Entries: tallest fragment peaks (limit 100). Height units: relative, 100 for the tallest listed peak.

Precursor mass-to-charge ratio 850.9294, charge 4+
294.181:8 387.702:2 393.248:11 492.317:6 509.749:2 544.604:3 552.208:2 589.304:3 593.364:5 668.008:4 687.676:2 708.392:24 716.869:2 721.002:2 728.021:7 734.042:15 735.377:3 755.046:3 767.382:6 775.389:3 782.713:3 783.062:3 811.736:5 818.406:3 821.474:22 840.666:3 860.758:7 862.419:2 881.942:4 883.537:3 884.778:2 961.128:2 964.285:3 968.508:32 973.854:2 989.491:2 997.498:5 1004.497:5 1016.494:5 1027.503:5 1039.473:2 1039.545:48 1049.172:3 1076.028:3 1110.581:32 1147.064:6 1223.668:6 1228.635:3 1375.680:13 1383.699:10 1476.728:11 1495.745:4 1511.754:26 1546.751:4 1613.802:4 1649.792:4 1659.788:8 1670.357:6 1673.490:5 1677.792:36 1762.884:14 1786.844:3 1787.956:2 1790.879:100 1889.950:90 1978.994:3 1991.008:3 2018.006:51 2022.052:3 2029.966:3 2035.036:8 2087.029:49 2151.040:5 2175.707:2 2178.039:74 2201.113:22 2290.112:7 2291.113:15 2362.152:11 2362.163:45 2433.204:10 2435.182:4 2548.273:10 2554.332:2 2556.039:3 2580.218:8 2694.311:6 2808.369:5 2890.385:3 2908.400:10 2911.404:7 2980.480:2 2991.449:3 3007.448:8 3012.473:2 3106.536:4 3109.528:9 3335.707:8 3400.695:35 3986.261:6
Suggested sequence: RHLEEHVDVLM[+15.9949]TSNIVQC[+57.0215]LAAM[+15.9949]LDTVVFK 99%
Modifications: oxidation on M11, carbamidomethylation on C18 and oxidation on M22 | Formula: C147H242N40O46S3 | Monoisotopic mass: 3399.6989 Da | Bonds covered: 18 of 28 | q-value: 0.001 | Species: Mus musculus | Neutral mass: 3399.688 Da | Residues the ladder does not order: R1-D8, V9-L10, S13-N14, F28-K29
Explained peaks:
ion	m/z
y2	294.181
y3	393.248
y4	492.317
y5	593.364
y6	708.392
b21^3+	811.736
y7	821.474
b22^3+	860.758
y8	968.508
b8	1016.494
y9	1039.545
y10	1110.581
y11	1223.668
b10	1228.635
b11	1375.680
y12	1383.699
b12	1476.728
y13	1511.754
y28-H2O^2+	1613.802
a14	1649.792
b14-H2O	1659.788
b14	1677.792
a15	1762.884
b15	1790.879
b16	1889.950
b17	2018.006
b18	2178.039
b19	2291.113
b20	2362.163
b21	2433.204
b22	2580.218
b24	2808.369
b26-NH3	2991.449
p	3400.695

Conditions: Sample origin: Mus musculus. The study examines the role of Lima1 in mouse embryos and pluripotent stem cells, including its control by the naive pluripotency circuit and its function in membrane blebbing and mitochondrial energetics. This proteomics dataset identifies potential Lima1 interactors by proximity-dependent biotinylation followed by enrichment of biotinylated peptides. The proteins underwent trypsin digestion. Measured on timsTOF Pro. These are deconvoluted peaks, so an ion of higher charge, the precursor included, can appear at its 1+ m/z.